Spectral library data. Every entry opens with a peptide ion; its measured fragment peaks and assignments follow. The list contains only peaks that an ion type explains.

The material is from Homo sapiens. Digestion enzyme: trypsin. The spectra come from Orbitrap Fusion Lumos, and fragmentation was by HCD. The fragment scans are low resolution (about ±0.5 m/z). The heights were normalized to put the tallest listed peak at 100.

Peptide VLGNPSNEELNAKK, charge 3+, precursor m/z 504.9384
129.1/15 "y1-H2O", 147.1/8 "y1", 185.1/62 "a2", 213.2/16 "b2", 270.3/5 "b3"
275.3/8 "y2", 460.3/9 "y4", 556.5/10 "y10-H2O^2 or y5-NH3", 565.4/100 "y10^2", 573.3/7 "y5"
622.5/7 "y11^2", 650.9/16 "y12^2", 702.3/6 "y6", 707.3/9 "y13^2", 831.4/6 "y7"
945.4/9 "y8", 1032.5/11 "y9", 1033.5/5 "y9 iso1", 1129.5/23 "y10", 1130.5/12 "y10 iso1"
Match confidence: very strong, 99%

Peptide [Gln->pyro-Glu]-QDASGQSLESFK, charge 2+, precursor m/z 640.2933
120.2/47 "immonium F", 129.1/56 "y1-H2O", 147.1/44 "y1", 227.1/13 "b2", 270.1/16 "a3"
294.2/24 "y2", 298.1/25 "b3", 367.1/32 "b4-H2O", 381.2/55 "y3", 385.1/33 "b4"
424.2/25 "b5-H2O", 442.1/15 "b5", 492.2/28 "y4-H2O or y9^2", 510.2/41 "y4", 623.3/45 "y5"
624.4/14 "y5 iso1", 710.3/100 "y6", 711.3/31 "y6 iso1", 821.4/21 "y7-NH3", 838.4/18 "y7"
878.4/17 "y8-NH3", 895.4/63 "y8", 896.4/28 "y8 iso1", 982.4/18 "y9"
Match confidence: very strong, 99%

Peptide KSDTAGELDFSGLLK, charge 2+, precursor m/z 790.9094
147.1/71 "y1", 242.2/27 "y2-H2O", 260.1/70 "y2", 331.2/32 "b3", 373.2/29 "y3"
414.2/25 "b4-H2O", 430.3/39 "y4", 447.2/26 "y8^2", 503.3/25 "b5", 517.4/43 "y5"
664.4/60 "y6", 779.4/42 "y7", 782.2/71 "prec-H2O^2", 892.5/48 "y8", 917.4/50 "b9"
918.4/26 "b9 iso1", 1021.6/29 "y9", 1078.5/100 "y10", 1079.6/46 "y10 iso1", 1149.6/60 "y11"
1150.6/27 "y11 iso1", 1208.5/61 "b12", 1209.5/28 "b12 iso1", 1250.7/40 "y12", 1321.6/43 "b13"
1322.5/34 "b13 iso1", 1365.7/42 "y13", 1434.6/36 "b14", 1452.7/82 "y14", 1453.7/43 "y14 iso1"
Match confidence: very strong, 99%

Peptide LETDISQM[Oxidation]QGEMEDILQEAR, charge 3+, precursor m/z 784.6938
175.1/46 "y1", 215.2/51 "a2", 228.2/32 "y2-H2O", 243.1/84 "b2", 246.1/48 "y2"
375.1/29 "y3", 459.2/40 "b4", 503.3/58 "y4", 616.3/100 "y5", 844.5/70 "y7"
934.5/41 "b8", 973.4/46 "y8", 1104.5/33 "y9", 1290.6/31 "y11"
Match confidence: very strong, 98%

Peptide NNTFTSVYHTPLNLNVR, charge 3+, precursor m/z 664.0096
175.1/13 "y1", 229.1/34 "b2", 312.2/18 "b3-H2O", 330.1/14 "b3", 388.2/15 "y3"
413.3/12 "y7^2", 532.4/13 "y9^2", 615.4/14 "y5", 654.5/12 "y11-H2O^2", 706.9/16 "y12^2"
757.6/30 "y13^2", 808.5/14 "y7-NH3", 822.1/24 "y14-H2O^2", 825.5/100 "y7", 826.5/39 "y7 iso1"
831.2/38 "y14^2", 872.6/13 "y15-H2O^2", 881.6/39 "y15^2", 926.5/43 "y8", 927.5/17 "y8 iso1"
1063.6/29 "y9", 1226.6/25 "y10", 1227.6/13 "y10 iso1"
Match confidence: very strong, 99%